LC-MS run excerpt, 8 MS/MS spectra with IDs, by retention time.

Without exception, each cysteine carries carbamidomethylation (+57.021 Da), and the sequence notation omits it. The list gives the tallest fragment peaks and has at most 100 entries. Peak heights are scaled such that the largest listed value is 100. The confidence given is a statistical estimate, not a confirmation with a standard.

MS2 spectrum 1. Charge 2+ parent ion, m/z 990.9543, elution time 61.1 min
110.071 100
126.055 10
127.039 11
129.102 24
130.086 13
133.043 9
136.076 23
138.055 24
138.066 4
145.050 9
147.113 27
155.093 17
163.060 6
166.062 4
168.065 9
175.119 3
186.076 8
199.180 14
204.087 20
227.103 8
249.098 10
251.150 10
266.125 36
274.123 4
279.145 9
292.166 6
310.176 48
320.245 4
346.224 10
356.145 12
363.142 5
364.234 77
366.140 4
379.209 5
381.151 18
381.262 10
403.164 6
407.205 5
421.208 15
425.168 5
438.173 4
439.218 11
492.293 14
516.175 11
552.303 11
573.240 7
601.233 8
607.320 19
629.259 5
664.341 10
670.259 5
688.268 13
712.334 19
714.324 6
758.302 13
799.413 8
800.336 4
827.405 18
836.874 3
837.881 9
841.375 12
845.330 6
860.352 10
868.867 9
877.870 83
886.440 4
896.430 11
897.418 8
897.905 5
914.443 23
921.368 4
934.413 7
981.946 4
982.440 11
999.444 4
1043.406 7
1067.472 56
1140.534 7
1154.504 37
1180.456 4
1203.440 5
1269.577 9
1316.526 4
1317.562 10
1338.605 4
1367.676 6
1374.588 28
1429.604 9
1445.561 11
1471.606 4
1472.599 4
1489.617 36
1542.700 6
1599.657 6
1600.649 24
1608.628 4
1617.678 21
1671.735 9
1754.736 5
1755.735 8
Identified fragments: y1 +K = 147.113; y2 +Y = 310.176; y3 +E = 439.218; y4 +L = 552.303; y5 +C = 712.334; y6 +E = 841.375; y8 +PE = 1067.472; y9 +S = 1154.504; y10 +Y = 1317.562; y11 +G = 1374.588; y12 +D = 1489.617; y13 +Q = 1617.678; y14 +H = 1754.736; y14^2 = 877.870; y15^2 +I = 934.413; b3 +IIH = 364.234; b4 +Q = 492.293; b5 +D = 607.320; b6 +G = 664.341; b7 +Y = 827.405; b8 +S = 914.443; b10 +PE = 1140.534; b11 +E = 1269.577; b12 +C = 1429.604; b13 +L = 1542.700; b14 +E = 1671.735; y1-H2O = 129.102; y1-NH3 = 130.086; y2-H2O = 292.166; y3-H2O = 421.208; y12-H2O = 1471.606; y12-NH3 = 1472.599; y13-H2O = 1599.657; y13-NH3 = 1600.649; y13-H2O^2 = 800.336; y14-H2O^2 = 868.867; b3-H2O = 346.224; b8-H2O = 896.430; b8-NH3 = 897.418; a2 = 199.180; a7 = 799.413; a8 = 886.440; precursor-H2O^2 = 981.946; precursor-NH3^2 = 982.440; internal PE = 227.103; internal IH = 251.150; internal HQ = 266.125; internal CL = 274.123; internal PEE = 356.145; internal IHQ = 379.209; internal HQD = 381.151; internal ECL = 403.164; internal HQDG = 438.173; internal PEEC = 516.175; internal PEECL = 629.259; internal PEECLE = 758.302; immonium H = 110.071; immonium C(cam) = 133.043; immonium Y = 136.076; y14 M+1 = 1755.735
Suggested sequence: IIHQDGYSPEECLEYK (prob. 99%)
Organism: Bos taurus
Stretches of unproven order: P9-E10

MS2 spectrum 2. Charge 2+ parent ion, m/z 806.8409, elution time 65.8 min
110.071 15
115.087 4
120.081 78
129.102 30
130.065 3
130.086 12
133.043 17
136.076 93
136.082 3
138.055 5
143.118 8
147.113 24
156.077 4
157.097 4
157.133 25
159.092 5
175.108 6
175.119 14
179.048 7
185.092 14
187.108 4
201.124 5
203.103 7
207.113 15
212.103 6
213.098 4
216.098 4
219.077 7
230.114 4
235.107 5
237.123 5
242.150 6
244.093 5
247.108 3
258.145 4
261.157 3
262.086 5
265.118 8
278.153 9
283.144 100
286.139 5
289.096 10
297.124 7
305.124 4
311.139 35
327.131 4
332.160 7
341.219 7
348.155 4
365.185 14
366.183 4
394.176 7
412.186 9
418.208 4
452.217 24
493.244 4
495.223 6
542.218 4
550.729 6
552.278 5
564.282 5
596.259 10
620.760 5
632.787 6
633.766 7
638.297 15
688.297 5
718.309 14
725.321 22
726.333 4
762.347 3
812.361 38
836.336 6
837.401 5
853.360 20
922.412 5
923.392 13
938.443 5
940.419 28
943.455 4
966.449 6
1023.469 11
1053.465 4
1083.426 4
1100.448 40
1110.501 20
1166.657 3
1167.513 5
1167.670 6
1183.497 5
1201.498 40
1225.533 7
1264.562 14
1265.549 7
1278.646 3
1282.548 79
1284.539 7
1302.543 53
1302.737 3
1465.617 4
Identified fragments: y1 +K = 147.113; y2 +M = 278.153; y3 +S = 365.185; y4 +S = 452.217; y5 +W = 638.297; y7 +SS = 812.361; y8 +Q = 940.419; y9 +C = 1100.448; y9^2 = 550.729; y10 +T = 1201.498; y11 +T = 1302.543; y12 +Y = 1465.617; b2 +FY = 311.139; b3 +T = 412.186; y1-H2O = 129.102; y1-NH3 = 130.086; y3-NH3 = 348.155; y8-H2O = 922.412; y8-NH3 = 923.392; y9-NH3 = 1083.426; y9-NH3^2 = 542.218; y10-H2O = 1183.497; y11-H2O = 1284.539; b3-H2O = 394.176; b4-H2O = 495.223; a2 = 283.144; internal TT-CO = 175.108; internal TT-H2O = 185.092; internal TT = 203.103; internal QS = 216.098; internal YT-CO = 237.123; internal YT-H2O = 247.108; internal TC = 262.086; internal YT = 265.118; internal CQ = 289.096; immonium F = 120.081; immonium C(cam) = 133.043; immonium Y = 136.076; immonium W = 159.092
Suggested sequence: FYTTCQSSWSSMK (prob. 99%)
Organism: Bos taurus
Stretches of unproven order: none

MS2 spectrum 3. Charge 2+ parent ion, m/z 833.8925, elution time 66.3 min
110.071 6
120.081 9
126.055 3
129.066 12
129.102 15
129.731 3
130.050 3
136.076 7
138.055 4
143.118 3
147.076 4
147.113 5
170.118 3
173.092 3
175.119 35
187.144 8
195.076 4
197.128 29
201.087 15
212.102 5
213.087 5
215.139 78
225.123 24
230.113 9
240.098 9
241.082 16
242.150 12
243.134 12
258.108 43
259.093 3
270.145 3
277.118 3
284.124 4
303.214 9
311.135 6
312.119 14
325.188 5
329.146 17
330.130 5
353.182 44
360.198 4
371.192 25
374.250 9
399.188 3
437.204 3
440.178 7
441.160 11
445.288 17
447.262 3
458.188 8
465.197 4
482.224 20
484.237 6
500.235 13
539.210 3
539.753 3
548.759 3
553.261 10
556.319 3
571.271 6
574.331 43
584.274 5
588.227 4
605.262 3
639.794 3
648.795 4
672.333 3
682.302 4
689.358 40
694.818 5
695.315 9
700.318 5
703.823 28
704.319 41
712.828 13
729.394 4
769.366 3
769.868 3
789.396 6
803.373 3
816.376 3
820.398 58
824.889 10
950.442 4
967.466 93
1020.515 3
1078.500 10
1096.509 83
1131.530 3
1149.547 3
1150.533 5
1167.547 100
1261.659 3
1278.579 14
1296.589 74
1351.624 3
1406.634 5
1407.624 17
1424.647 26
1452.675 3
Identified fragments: y1 +R = 175.119; y2 +K = 303.214; y3 +A = 374.250; y4 +A = 445.288; y5 +E = 574.331; y6 +D = 689.358; y7 +M = 820.398; y8 +F = 967.466; y8^2 = 484.237; y9 +E = 1096.509; y9^2 = 548.759; y10 +A = 1167.547; y10^2 = 584.274; y11 +E = 1296.589; y11^2 = 648.795; y12 +Q = 1424.647; y12^2 = 712.828; y13^2 +I = 769.366; b2 +EI = 243.134; b3 +Q = 371.192; b4 +E = 500.235; b5 +A = 571.271; b6 +E = 700.318; y5-H2O = 556.319; y6-NH3 = 672.333; y7-NH3 = 803.373; y8-NH3 = 950.442; y9-H2O = 1078.500; y9-H2O^2 = 539.753; y11-H2O = 1278.579; y11-H2O^2 = 639.794; y12-H2O = 1406.634; y12-NH3 = 1407.624; y12-H2O^2 = 703.823; y12-NH3^2 = 704.319; b2-H2O = 225.123; b3-H2O = 353.182; b4-H2O = 482.224; b5-H2O = 553.261; b6-H2O = 682.302; a2 = 215.139; precursor-H2O^2 = 824.889; internal EA-CO = 173.092; internal EA = 201.087; internal QE-CO = 230.113; internal QE-H2O = 240.098; internal IQ = 242.150; internal QE = 258.108; internal EF = 277.118; internal QEA-H2O = 311.135; internal EAE-H2O = 312.119; internal QEA = 329.146; internal EAE = 330.130; internal QEAE = 458.188; immonium F = 120.081; y13^2 M+1 = 769.868
Suggested sequence: EIQEAEFMDEAAKR (prob. 99%)
Organism: Bos taurus
Stretches of unproven order: none

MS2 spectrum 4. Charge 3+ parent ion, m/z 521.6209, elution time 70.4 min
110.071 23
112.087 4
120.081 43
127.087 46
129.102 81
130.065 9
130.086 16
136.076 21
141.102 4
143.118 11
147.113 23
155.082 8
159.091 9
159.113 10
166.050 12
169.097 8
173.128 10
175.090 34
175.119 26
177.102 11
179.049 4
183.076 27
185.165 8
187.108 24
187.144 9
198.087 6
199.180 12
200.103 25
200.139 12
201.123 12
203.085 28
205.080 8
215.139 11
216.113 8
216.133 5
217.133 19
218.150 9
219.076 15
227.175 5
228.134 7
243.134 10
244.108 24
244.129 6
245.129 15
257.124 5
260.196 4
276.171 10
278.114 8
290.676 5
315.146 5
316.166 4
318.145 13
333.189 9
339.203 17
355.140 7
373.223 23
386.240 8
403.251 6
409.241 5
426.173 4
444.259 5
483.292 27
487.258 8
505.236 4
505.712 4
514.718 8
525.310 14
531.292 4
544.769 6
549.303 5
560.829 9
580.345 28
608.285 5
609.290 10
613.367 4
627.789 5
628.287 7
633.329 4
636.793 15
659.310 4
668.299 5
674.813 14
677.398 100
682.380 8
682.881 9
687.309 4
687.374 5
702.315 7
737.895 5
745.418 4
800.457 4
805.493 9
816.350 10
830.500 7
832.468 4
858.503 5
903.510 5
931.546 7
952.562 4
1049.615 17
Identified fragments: y1 +K = 147.113; y2 +A = 218.150; y4 +PA = 386.240; y5 +P = 483.292; y6 +P = 580.345; y6^2 = 290.676; y7 +P = 677.398; y7^2 = 339.203; y8 +K = 805.493; y8^2 = 403.251; y9 +F = 952.562; y10 +P = 1049.615; y10^2 = 525.310; y11^2 +A = 560.829; y13^2 +GW = 682.380; b2 +AQ = 200.103; b3 +G = 257.124; y1-H2O = 129.102; y1-NH3 = 130.086; y2-H2O = 200.139; y2-NH3 = 201.123; y14-NH3^2 = 737.895; b2-NH3 = 183.076; b4-NH3 = 426.173; internal GWA = 315.146; internal APF = 316.166; internal PFK = 373.223; internal APFK = 444.259; internal PPPPAA = 531.292; immonium F = 120.081; immonium W = 159.091; y13^2 M+1 = 682.881
Suggested sequence: AQGWAPFKPPPPAAK (prob. 99%)
Organism: Bos taurus
Stretches of unproven order: A1-Q2, P12-A13

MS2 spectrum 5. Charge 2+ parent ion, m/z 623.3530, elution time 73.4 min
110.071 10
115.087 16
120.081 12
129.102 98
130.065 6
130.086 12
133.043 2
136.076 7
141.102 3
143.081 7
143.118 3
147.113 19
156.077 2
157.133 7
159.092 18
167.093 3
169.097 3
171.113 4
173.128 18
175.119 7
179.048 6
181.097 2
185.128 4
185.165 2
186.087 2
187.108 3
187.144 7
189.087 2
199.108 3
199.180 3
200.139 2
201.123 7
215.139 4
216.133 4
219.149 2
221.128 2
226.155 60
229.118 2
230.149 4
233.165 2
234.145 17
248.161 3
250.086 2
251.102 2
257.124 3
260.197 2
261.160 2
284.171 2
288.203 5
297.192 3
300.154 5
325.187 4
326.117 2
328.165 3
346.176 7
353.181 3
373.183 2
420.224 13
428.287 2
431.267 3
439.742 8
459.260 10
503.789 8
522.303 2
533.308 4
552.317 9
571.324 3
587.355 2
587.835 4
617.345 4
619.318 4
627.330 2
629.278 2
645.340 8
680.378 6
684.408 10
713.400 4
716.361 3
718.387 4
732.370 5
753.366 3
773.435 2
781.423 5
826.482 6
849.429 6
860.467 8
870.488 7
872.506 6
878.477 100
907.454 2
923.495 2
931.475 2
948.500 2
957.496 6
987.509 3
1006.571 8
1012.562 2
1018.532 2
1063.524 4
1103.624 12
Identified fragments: y1 +K = 147.113; y2 +S = 234.145; y3 +W = 420.224; y4 +L = 533.308; y5 +F = 680.378; y6 +T = 781.423; y7 +P = 878.477; y7^2 = 439.742; y8 +K = 1006.571; y8^2 = 503.789; y9 +P = 1103.624; y9^2 = 552.317; y10^2 +A = 587.835; b2 +AA = 143.081; b7 = 713.400; b8 +L = 826.482; b9 +W = 1012.562; y1-H2O = 129.102; y1-NH3 = 130.086; y2-H2O = 216.133; y7-H2O = 860.467; a2 = 115.087; internal AP-CO = 141.102; internal AP = 169.097; internal PT-CO = 171.113; internal PT-H2O = 181.097; internal PT = 199.108; internal PK = 226.155; internal FL-CO = 233.165; internal FL = 261.160; internal APK = 297.192; internal PTF-H2O = 328.165; internal PTF = 346.176; internal PTFL = 459.260; internal PKPTF = 571.324; internal PTFLW = 645.340; internal PKPTFL = 684.408; internal PTFLWS = 732.370; immonium F = 120.081; immonium W = 159.092
Suggested sequence: AAPKPTFLWSK (prob. 99%)
Organism: Bos taurus
Stretches of unproven order: none
Looks chimeric with: ALDVMVSTFHK, charge 2, m/z 624.33; its peaks: b2 = 185.128; y2 = 284.171; b3 = 300.154; y5 = 619.318; b7 = 716.361; y6 = 718.387; y7 = 849.429; y8 = 948.500; y9 = 1063.524

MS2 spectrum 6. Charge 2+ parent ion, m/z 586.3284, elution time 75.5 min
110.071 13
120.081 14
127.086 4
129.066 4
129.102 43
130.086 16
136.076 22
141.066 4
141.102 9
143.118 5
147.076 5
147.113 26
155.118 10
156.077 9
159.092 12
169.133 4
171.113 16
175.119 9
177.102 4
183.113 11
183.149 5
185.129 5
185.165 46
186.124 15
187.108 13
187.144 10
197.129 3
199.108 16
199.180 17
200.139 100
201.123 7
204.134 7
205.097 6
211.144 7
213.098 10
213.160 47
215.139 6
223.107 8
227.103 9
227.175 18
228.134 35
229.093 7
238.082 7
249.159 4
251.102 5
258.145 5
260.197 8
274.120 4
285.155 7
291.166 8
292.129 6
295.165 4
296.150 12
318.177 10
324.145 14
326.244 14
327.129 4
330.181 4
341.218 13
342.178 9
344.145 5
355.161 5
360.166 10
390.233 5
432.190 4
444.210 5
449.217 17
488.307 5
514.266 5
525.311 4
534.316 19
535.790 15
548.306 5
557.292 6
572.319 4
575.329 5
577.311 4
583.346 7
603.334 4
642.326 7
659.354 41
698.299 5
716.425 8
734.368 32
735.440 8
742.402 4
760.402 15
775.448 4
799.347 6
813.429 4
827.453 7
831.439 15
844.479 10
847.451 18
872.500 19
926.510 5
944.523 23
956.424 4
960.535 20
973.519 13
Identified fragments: y1 +K = 147.113; y2 +G = 204.134; y3 +N = 318.177; y4 +M = 449.217; y6 +PI = 659.354; y6^2 = 330.181; y7 +T = 760.402; y8 +A = 831.439; y9 +L = 944.523; b2 +NI = 228.134; b3 +L = 341.218; y1-H2O = 129.102; y1-NH3 = 130.086; y2-H2O = 186.124; y2-NH3 = 187.108; y4-NH3 = 432.190; y6-NH3 = 642.326; y8-H2O = 813.429; y9-H2O = 926.510; a2 = 200.139
Suggested sequence: NILATPIMNGK (prob. 99%)
Organism: Bos taurus
Stretches of unproven order: N1-I2, P6-I7

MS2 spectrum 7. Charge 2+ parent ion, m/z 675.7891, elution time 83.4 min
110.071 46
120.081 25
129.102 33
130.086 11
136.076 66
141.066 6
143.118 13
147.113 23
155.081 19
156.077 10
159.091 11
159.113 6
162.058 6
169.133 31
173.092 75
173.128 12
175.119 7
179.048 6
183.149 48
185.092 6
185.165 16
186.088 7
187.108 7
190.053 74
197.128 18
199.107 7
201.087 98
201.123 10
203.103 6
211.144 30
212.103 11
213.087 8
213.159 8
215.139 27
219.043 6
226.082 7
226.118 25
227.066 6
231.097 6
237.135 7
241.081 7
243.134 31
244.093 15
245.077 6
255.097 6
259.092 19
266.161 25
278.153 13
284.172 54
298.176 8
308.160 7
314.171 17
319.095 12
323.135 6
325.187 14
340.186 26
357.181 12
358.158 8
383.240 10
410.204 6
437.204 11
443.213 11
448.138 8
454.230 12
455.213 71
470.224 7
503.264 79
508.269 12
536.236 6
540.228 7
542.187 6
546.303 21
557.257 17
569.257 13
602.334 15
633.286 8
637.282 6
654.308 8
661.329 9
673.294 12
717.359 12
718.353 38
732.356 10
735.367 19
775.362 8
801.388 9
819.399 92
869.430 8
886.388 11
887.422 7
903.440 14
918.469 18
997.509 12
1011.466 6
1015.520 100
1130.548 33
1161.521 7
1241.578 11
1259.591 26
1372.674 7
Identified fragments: y1 +K = 147.113; y2 +M = 278.153; y4 +PQ = 503.264; y5 +V = 602.334; y6 +D = 717.359; y7 +W = 903.440; y9 +EE = 1161.521; b1 +[+42.0106]-M[+15.9949] = 190.053; b2 +E = 319.095; b3 +E = 448.138; y1-H2O = 129.102; y1-NH3 = 130.086; y7-H2O^2 = 443.213; b2-CH4SO = 255.097; a1 = 162.058; immonium W = 159.091
Suggested sequence: [+42.0106]-M[+15.9949]EEWDVPQMK (prob. 99%)
Organism: Bos taurus
Stretches of unproven order: P7-Q8

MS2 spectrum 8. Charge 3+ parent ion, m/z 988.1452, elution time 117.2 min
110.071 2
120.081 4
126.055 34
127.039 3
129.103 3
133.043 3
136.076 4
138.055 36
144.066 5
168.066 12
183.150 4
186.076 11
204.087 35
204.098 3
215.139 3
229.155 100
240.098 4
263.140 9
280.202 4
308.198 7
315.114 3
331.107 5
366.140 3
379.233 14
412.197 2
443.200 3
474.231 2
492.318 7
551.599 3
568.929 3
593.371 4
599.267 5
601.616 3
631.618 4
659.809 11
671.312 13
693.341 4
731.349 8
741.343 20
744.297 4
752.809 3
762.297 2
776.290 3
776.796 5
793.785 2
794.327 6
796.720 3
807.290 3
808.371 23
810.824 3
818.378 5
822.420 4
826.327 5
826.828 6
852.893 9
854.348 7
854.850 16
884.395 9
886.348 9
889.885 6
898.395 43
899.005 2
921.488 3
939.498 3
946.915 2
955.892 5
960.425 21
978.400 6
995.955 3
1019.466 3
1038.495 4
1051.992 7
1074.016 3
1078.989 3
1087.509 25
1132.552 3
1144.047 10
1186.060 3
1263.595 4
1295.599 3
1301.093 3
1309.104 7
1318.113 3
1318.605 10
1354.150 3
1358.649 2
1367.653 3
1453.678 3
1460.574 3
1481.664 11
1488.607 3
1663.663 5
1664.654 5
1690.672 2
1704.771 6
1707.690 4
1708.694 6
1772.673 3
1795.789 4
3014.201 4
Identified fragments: y2 +PL = 229.155; b4 = 443.200; b6 +LD = 671.312; b7 +H = 808.371; b9 +PN = 1019.466; b10 +L = 1132.552; b12 +GE = 1318.605; b12^2 = 659.809; b13 +Y = 1481.664; b13^2 = 741.343; b15^2 +PG = 818.378; b16 +C = 1795.789; b16^2 = 898.395; b17^2 +P = 946.915; b19^2 +PL = 1051.992; b20^2 +A = 1087.509; b21^2 +I = 1144.047; b24^2 +TCS = 1318.113; b25^2 +V = 1367.653; b16-NH3^2 = 889.885; b20-NH3^2 = 1078.989; b22-NH3^2 = 1186.060; b24-H2O^2 = 1309.104; b25-H2O^2 = 1358.649; a13 = 1453.678; internal IT = 215.139; internal PPL = 308.198; internal PGC = 315.114; internal PPLA = 379.233; internal PPLAI = 492.318; immonium H = 110.071; immonium C(cam) = 133.043; immonium Y = 136.076
Suggested sequence: NRGDLDHPNLGEYPGCPPLAITCSVPL (prob. 99%)
Organism: Bos taurus
Stretches of unproven order: N1-D4, L5-D6, P8-N9, G11-E12, P14-G15, P18-L19, T22-S24, P26-L27

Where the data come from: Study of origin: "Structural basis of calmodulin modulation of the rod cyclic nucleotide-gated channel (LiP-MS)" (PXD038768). The sample comes from Bos taurus. Experimental condition: material: rod outer segment membranes. The digesting enzyme was trypsin. Acquisition: HCD on Orbitrap Exploris 480.